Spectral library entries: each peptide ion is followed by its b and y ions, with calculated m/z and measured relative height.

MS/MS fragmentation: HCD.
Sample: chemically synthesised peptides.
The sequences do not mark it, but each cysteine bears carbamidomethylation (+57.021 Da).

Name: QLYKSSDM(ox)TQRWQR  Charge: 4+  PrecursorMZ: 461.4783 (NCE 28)
• 655.7990 ... 1.00 y10^2
• 387.2119 ... 0.46 y5^2
• 437.7357 ... 0.41 y6^2
• 511.2534 ... 0.35 y7^2
• 534.5878 ... 0.32 y12^3
• 612.2830 ... 0.28 y9^2
• 480.2334 ... 0.26 y11^3
• 568.7669 ... 0.25 y8^2
• 719.8464 ... 0.16 y11^2
• 175.1190 ... 0.11 y1
• 489.2568 ... 0.09 y3
• 572.2825 ... 0.08 y13^3
• 323.1826 ... 0.05 y4^2
• 801.3781 ... 0.04 y12^2
• 303.1775 ... 0.03 y2
• 437.5351 ... 0.02 y10^3
• 242.1499 ... 0.01 b2
• 452.2188 ... 0.01 b11^3
• 707.3723 ... 0.01 b6

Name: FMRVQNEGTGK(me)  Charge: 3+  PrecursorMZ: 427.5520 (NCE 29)
• 567.2902 ... 1.00 y10^2
• 376.2191 ... 0.70 y4
• 501.7700 ... 0.51 y9^2
• 218.1499 ... 0.25 y2
• 619.3046 ... 0.24 y6
• 662.3443 ... 0.24 b5
• 776.3872 ... 0.19 b6
• 505.2617 ... 0.17 y5
• 435.2173 ... 0.15 b3
• 161.1284 ... 0.13 y1
• 319.1976 ... 0.12 y3
• 534.2857 ... 0.11 b4
• 388.6972 ... 0.03 b6^2
• 218.1123 ... 0.02 b3^2
• 279.1162 ... 0.02 b2

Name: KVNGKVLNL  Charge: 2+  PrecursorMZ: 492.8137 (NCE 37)
• 399.2350 ... 1.00 b4
• 246.1448 ... 0.52 y2
• 527.3300 ... 0.45 b5
• 132.1019 ... 0.39 y1
• 626.3984 ... 0.35 b6
• 739.4825 ... 0.29 b7
• 757.4567 ... 0.26 y7
• 228.1707 ... 0.19 b2
• 643.4138 ... 0.16 y6
• 342.2136 ... 0.13 b3
• 856.5251 ... 0.10 y8
• 359.2289 ... 0.06 y3
• 370.2449 ... 0.06 b7^2
• 586.3923 ... 0.06 y5
• 853.5254 ... 0.06 b8
• 313.7029 ... 0.03 b6^2

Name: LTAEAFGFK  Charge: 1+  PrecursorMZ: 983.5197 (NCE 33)
• 498.2711 ... 1.00 y4
• 351.2027 ... 0.80 y3
• 569.3082 ... 0.63 y5
• 294.1812 ... 0.29 y2
• 147.1128 ... 0.27 y1
• 415.2187 ... 0.27 b4
• 769.3879 ... 0.23 y7
• 698.3508 ... 0.20 y6
• 486.2558 ... 0.19 b5
• 215.1390 ... 0.12 b2
• 870.4356 ... 0.11 y8
• 286.1761 ... 0.09 b3
• 690.3457 ... 0.09 b7
• 633.3243 ... 0.04 b6
• 837.4141 ... 0.03 b8